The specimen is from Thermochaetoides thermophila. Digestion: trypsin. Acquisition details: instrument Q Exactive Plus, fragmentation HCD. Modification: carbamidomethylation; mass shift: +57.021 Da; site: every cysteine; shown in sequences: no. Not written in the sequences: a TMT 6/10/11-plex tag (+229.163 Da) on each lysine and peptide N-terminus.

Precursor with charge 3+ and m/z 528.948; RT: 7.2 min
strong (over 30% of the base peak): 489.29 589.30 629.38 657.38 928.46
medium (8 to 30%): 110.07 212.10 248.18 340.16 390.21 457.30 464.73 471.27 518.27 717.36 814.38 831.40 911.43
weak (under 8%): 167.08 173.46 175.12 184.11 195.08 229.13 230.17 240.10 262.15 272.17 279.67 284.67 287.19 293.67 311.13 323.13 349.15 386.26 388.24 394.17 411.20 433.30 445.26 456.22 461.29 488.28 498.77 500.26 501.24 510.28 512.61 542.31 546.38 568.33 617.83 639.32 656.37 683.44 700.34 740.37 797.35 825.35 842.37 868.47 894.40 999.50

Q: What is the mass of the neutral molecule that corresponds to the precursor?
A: 1583.822 Da. Working: subtract the proton mass 1.00728 from the m/z, then multiply by 3.

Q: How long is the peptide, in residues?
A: It contains 14 residues.

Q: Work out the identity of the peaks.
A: y1 = 175.12; y2 = 262.15; y4 = 390.21; y5 = 518.27; y6 = 589.30; y7 = 717.36; y8 = 831.40; y9 = 928.46; y9^2+ = 464.73; y10 = 999.50; y10^2+ = 500.26; b1 = 287.19; b2 = 388.24; b3 = 489.29; b5 = 657.38; b7 = 868.47; y5-NH3 = 501.24; y7-NH3 = 700.34; y8-NH3 = 814.38; y9-NH3 = 911.43; y9-NH3^2+ = 456.22; b3-H2O = 471.27; b4-H2O = 568.33; a3 = 461.29; a5 = 629.38; int. PN-CO = 184.11; int. PN = 212.10; int. PNQ = 340.16; int. APNQ = 411.20; intact tag = 230.17

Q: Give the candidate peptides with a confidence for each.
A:
1. GTTPAPNQAQGASR 0.99